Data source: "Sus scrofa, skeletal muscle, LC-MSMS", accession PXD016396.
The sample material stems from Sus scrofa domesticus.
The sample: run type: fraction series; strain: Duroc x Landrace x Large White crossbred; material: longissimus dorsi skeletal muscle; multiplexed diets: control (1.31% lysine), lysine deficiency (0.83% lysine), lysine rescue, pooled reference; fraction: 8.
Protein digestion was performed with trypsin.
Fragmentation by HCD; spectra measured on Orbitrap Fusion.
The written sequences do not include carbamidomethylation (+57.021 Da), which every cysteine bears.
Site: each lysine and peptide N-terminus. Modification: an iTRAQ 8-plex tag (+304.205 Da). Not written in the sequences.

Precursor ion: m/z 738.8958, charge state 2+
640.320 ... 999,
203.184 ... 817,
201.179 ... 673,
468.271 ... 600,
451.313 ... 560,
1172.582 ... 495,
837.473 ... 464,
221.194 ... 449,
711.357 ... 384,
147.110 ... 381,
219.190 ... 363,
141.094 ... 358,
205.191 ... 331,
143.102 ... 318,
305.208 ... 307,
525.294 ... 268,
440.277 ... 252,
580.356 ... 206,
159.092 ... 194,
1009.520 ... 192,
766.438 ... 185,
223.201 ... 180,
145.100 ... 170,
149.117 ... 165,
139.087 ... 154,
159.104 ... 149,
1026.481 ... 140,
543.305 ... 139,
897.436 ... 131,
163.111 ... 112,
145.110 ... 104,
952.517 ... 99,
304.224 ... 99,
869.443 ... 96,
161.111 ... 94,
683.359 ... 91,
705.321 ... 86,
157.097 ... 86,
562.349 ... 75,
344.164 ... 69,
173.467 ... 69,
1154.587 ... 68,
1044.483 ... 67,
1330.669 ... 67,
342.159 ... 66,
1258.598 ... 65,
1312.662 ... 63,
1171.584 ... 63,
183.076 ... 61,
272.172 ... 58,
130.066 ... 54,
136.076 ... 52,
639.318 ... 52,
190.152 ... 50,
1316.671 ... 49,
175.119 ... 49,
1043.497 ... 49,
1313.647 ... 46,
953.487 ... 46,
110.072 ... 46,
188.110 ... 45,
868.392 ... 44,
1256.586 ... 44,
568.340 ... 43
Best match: YGN(deam)AWEK, 0.99
Mods: deamidation on N3
Chemical formula: C54[13C]14H101N15[15N]2O19
Monoisotopic mass: 1475.7870 Da
Precursor error: -6.7 ppm
Neutral mass: 1475.777 Da
Order taken from the database: none
Peak annotations:
640.320 ... 999 "b3",
203.184 ... 817 "n/a",
201.179 ... 673 "n/a",
468.271 ... 600 "b1",
451.313 ... 560 "y1",
1172.582 ... 495 "n/a",
837.473 ... 464 "y4",
221.194 ... 449 "n/a",
711.357 ... 384 "b4",
147.110 ... 381 "n/a",
219.190 ... 363 "n/a",
141.094 ... 358 "n/a",
205.191 ... 331 "n/a",
143.102 ... 318 "n/a",
305.208 ... 307 "n/a",
525.294 ... 268 "b2",
440.277 ... 252 "a1",
580.356 ... 206 "y2",
159.092 ... 194 "imm(W)",
1009.520 ... 192 "y6",
766.438 ... 185 "y3",
223.201 ... 180 "n/a",
145.100 ... 170 "n/a",
149.117 ... 165 "n/a",
139.087 ... 154 "n/a",
159.104 ... 149 "n/a",
1026.481 ... 140 "b6",
543.305 ... 139 "n/a",
897.436 ... 131 "b5",
163.111 ... 112 "n/a",
145.110 ... 104 "n/a",
952.517 ... 99 "n/a",
304.224 ... 99 "n/a",
869.443 ... 96 "a5",
161.111 ... 94 "n/a",
683.359 ... 91 "a4",
705.321 ... 86 "n/a",
157.097 ... 86 "n/a",
562.349 ... 75 "y2-H2O",
344.164 ... 69 "n/a",
173.467 ... 69 "n/a",
1154.587 ... 68 "n/a",
1044.483 ... 67 "n/a",
1330.669 ... 67 "n/a",
342.159 ... 66 "n/a",
1258.598 ... 65 "n/a",
1312.662 ... 63 "n/a",
1171.584 ... 63 "n/a",
183.076 ... 61 "n/a",
272.172 ... 58 "n/a",
130.066 ... 54 "n/a",
136.076 ... 52 "imm(Y)",
639.318 ... 52 "n/a",
190.152 ... 50 "n/a",
1316.671 ... 49 "n/a",
175.119 ... 49 "n/a",
1043.497 ... 49 "n/a",
1313.647 ... 46 "n/a",
953.487 ... 46 "n/a",
110.072 ... 46 "n/a",
188.110 ... 45 "n/a",
868.392 ... 44 "n/a",
1256.586 ... 44 "n/a",
568.340 ... 43 "n/a"